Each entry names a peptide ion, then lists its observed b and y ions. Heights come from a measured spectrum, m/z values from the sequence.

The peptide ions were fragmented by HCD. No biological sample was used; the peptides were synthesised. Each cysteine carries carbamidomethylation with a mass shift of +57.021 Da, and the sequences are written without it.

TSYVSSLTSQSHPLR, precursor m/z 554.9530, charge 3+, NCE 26
175.119:3 <y1> / 189.087:17 <b2> / 288.203:1 <y2> / 352.150:14 <b3> / 369.206:1 <y6^2> / 385.256:14 <y3> /
412.722:3 <y7^2> / 451.219:6 <b4> / 463.246:10 <y8^2> / 519.788:11 <y9^2> / 522.315:4 <y4> / 538.251:1 <b5> /
563.304:19 <y10^2> / 606.820:100 <y11^2> / 609.347:7 <y5> / 656.354:48 <y12^2> / 737.405:4 <y6> / 737.886:50 <y13^2> /
781.402:9 <y14^2> / 824.437:7 <y7> / 925.485:11 <y8> / 1038.569:2 <y9> / 1125.601:1 <y10> / 1212.633:3 <y11>

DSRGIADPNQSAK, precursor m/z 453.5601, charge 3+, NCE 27
147.113:5 <y1> / 203.066:2 <b2> / 218.150:3 <y2> / 265.140:2 <b5^2> / 300.659:5 <b6^2> / 305.182:7 <y3> /
322.672:100 <y6^2> / 358.172:10 <b7^2> / 359.167:3 <b3> / 380.185:7 <y7^2> / 406.698:2 <b8^2> / 433.241:10 <y4> /
463.720:1 <b9^2> / 527.749:1 <b10^2> / 529.273:40 <b5> / 547.283:25 <y5> / 600.310:42 <b6> / 622.323:1 <y12^2> /
644.336:90 <y6> / 715.337:76 <b7> / 759.363:11 <y7> / 812.390:1 <b8> / 830.400:5 <y8> / 926.433:1 <b9>

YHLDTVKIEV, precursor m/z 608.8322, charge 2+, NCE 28
118.086:2 <y1> / 247.129:6 <y2> / 301.130:100 <b2> / 360.213:4 <y3> / 414.214:23 <b3> / 429.229:7 <b7^2> /
485.771:11 <b8^2> / 488.308:12 <y4> / 527.301:35 <y9^2> / 529.241:7 <b4> / 550.293:17 <b9^2> / 587.376:3 <y5> /
630.288:5 <b5> / 688.424:4 <y6> / 729.357:22 <b6> / 803.451:12 <y7> / 857.452:9 <b7> / 916.535:24 <y8> /
970.536:6 <b8> / 1053.594:1 <y9> / 1099.578:2 <b9>

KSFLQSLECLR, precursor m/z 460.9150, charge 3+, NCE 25
175.119:8 <y1> / 216.134:2 <b2> / 224.620:2 <y3^2> / 238.647:1 <b4^2> / 288.203:6 <y2> / 289.142:3 <y4^2> /
302.676:9 <b5^2> / 345.684:6 <y5^2> / 346.192:6 <b6^2> / 363.203:8 <b3> / 389.200:2 <y6^2> / 402.734:1 <b7^2> /
448.234:40 <y3> / 453.229:1 <y7^2> / 467.256:1 <b8^2> / 476.287:25 <b4> / 509.771:1 <y8^2> / 547.271:1 <b9^2> /
577.276:100 <y4> / 604.345:11 <b5> / 690.360:16 <y5> / 691.377:29 <b6> / 777.392:29 <y6> / 804.461:4 <b7> /
905.451:1 <y7> / 933.504:1 <b8> / 1018.535:1 <y8>

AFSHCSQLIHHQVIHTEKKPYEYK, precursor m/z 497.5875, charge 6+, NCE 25
147.113:32 <y1> / 219.113:87 <b2> / 220.113:14 <y3^2> / 302.121:11 <b5^2> / 310.176:77 <y2> / 350.171:61 <y5^2> /
395.877:13 <y9^3> / 409.666:13 <b7^2> / 414.219:10 <y6^2> / 441.563:23 <y10^3> / 478.266:30 <y7^2> / 593.311:85 <y9^2> /
599.298:29 <b15^3> / 600.653:83 <y14^3> / 646.339:100 <y15^3> / 661.841:56 <y10^2> / 684.034:25 <y16^3> / 699.335:58 <y5> /
718.694:30 <b18^3>

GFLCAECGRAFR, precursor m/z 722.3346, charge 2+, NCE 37
175.119:85 <y1> / 205.097:100 <b2> / 318.181:41 <b3> / 322.187:14 <y2> / 383.693:39 <y6^2> / 393.224:28 <y3> /
448.214:3 <y7^2> / 478.212:3 <b4> / 483.732:11 <y8^2> / 563.748:25 <y9^2> / 606.347:6 <y5> / 620.290:28 <y10^2> /
693.824:13 <y11^2> / 766.378:11 <y6> / 895.420:7 <y7> / 966.457:10 <y8> / 1051.445:10 <b9> / 1122.482:4 <b10> /
1126.488:10 <y9> / 1269.550:9 <b11>

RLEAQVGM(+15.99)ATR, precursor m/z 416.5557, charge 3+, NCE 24
174.106:1 <y3^2> / 175.119:3 <y1> / 200.121:1 <b3^2> / 235.640:2 <b4^2> / 247.623:4 <y4^2> / 270.192:3 <b2> /
276.134:11 <y5^2> / 276.167:6 <y2> / 299.669:11 <b5^2> / 325.668:6 <y6^2> / 347.204:26 <y3> / 349.203:3 <b6^2> /
377.714:4 <b7^2> / 389.697:1 <y7^2> / 399.235:19 <b3> / 451.232:1 <b8^2> / 470.272:38 <b4> / 494.239:20 <y4> /
551.261:84 <y5> / 598.331:100 <b5> / 650.329:27 <y6> / 697.399:8 <b6> / 754.421:7 <b7> / 778.388:1 <y7> /
901.456:1 <b8>

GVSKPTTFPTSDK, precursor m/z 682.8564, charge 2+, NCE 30
147.113:5 <y1> / 157.097:6 <b2> / 244.129:4 <b3> / 262.140:3 <y2> / 349.172:5 <y3> / 372.224:3 <b4> /
450.219:2 <y4> / 469.277:1 <b5> / 497.248:8 <y9^2> / 547.272:28 <y5> / 552.290:1 <b11^2> / 561.295:7 <y10^2> /
570.325:1 <b6> / 604.812:8 <y11^2> / 654.346:2 <y12^2> / 671.372:1 <b7> / 694.341:6 <y6> / 795.388:5 <y7> /
818.441:6 <b8> / 896.436:7 <y8> / 993.489:100 <y9> / 1121.584:2 <y10> / 1208.616:6 <y11> / 1218.600:2 <b12>

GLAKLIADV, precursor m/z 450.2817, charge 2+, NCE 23
118.086:46 <y1> / 171.113:37 <b2> / 233.113:78 <y2> / 242.150:4 <b3> / 304.150:16 <y3> / 370.245:3 <b4> /
391.742:11 <b8^2> / 417.234:2 <y4> / 421.771:2 <y8^2> / 483.329:14 <b5> / 530.318:3 <y5> / 596.413:36 <b6> /
658.413:16 <y6> / 667.450:73 <b7> / 729.451:94 <y7> / 782.477:100 <b8>

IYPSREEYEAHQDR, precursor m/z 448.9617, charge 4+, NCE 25
175.119:1 <y1> / 277.155:4 <b2> / 278.135:3 <y4^2> / 290.146:1 <y2> / 313.654:4 <y5^2> / 378.175:1 <y6^2> /
418.204:3 <y3> / 459.707:1 <y7^2> / 473.880:1 <y11^3> / 506.231:100 <y12^3> / 524.228:1 <y8^2> / 555.263:2 <y4> /
560.585:12 <y13^3> / 626.300:2 <y5> / 688.318:1 <b11^2> / 710.316:1 <y11^2> / 755.343:1 <y6> / 758.842:1 <y12^2>

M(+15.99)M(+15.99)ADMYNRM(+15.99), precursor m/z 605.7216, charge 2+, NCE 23
166.053:45 <y1> / 295.078:72 <b2> / 322.154:16 <y2> / 366.115:22 <b3> / 436.197:34 <y3> / 458.686:4 <y7^2> /
481.142:29 <b4> / 523.199:18 <b8^2> / 532.204:7 <y8^2> / 599.261:54 <y4> / 612.183:22 <b5> / 730.301:35 <y5> /
775.246:12 <b6> / 845.328:78 <y6> / 889.289:6 <b7> / 916.365:100 <y7> / 1063.401:9 <y8>

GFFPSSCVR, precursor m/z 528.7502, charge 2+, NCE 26
175.119:1 <y1> / 205.097:15 <b2> / 274.187:1 <y2> / 304.645:1 <y5^2> / 352.166:8 <b3> / 353.171:60 <y6^2> /
426.705:33 <y7^2> / 434.218:1 <y3> / 449.218:1 <b4> / 521.250:4 <y4> / 608.282:12 <y5> / 705.335:100 <y6> /
852.403:10 <y7>